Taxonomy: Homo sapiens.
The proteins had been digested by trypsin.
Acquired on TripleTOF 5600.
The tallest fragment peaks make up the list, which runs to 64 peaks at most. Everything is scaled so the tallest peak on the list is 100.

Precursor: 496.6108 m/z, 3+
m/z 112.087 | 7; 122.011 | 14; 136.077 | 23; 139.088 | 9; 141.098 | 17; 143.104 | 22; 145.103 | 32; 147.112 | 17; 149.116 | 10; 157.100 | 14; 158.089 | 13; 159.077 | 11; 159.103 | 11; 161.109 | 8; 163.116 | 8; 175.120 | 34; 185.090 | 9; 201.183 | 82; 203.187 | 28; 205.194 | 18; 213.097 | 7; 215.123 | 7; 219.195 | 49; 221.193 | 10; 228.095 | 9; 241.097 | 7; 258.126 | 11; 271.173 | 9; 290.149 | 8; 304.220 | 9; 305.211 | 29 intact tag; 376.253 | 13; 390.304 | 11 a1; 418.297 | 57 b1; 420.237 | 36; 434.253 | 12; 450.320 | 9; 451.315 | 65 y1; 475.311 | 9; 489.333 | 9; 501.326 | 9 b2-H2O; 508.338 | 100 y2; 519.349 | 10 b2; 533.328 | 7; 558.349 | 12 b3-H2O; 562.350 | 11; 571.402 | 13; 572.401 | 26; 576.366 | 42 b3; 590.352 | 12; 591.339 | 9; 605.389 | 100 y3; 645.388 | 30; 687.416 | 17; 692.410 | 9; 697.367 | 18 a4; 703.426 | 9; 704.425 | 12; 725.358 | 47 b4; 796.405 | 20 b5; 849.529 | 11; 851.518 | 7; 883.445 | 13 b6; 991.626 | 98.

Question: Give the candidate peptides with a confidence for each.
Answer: [iTRAQ8plex]-ITGC[Methylthio]ASPGK[iTRAQ8plex]
Chance of being right: 99%

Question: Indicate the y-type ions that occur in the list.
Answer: y1, y2 and y3.